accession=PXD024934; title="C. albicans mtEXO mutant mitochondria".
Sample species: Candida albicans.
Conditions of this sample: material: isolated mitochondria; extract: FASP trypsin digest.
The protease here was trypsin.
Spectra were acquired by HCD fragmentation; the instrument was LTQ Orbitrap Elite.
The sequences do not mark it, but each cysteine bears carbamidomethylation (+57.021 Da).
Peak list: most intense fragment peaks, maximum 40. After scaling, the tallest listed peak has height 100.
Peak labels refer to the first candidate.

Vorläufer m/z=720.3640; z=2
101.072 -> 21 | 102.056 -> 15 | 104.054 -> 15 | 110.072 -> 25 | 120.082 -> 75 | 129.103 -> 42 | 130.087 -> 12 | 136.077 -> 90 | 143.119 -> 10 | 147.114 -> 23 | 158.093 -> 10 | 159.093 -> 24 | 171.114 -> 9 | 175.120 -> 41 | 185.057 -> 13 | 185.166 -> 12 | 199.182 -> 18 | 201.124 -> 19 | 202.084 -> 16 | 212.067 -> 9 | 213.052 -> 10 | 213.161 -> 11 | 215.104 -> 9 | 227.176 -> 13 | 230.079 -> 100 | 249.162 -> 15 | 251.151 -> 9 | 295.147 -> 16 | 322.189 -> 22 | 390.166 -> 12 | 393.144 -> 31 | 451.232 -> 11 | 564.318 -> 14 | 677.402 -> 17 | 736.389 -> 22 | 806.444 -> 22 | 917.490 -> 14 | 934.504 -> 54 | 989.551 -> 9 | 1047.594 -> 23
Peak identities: imm(Q) at 101.072, imm(E) at 102.056, imm(F) at 120.082, imm(Y) at 136.077, y1-NH3 at 158.093, y1 at 175.120, int(II-CO) at 199.182, a2 at 202.084, b2-H2O at 212.067, b2-NH3 at 213.052, int(II) at 227.176, b2 at 230.079, y2 at 322.189, b3 at 393.144, y3 at 451.232, y4 at 564.318, y5 at 677.402, y6 at 806.444, y7 at 934.504, y8 at 1047.594
Best candidate: DNYIQEIIEFR - confident
Formula: C65H98N16O21 | Calculated monoisotopic mass: 1438.7092 Da | Precursor mass error: +2.9 ppm | Intensity explained: 66% | Bond coverage: 9 of 10 | Residues whose order the peaks leave open: D1-N2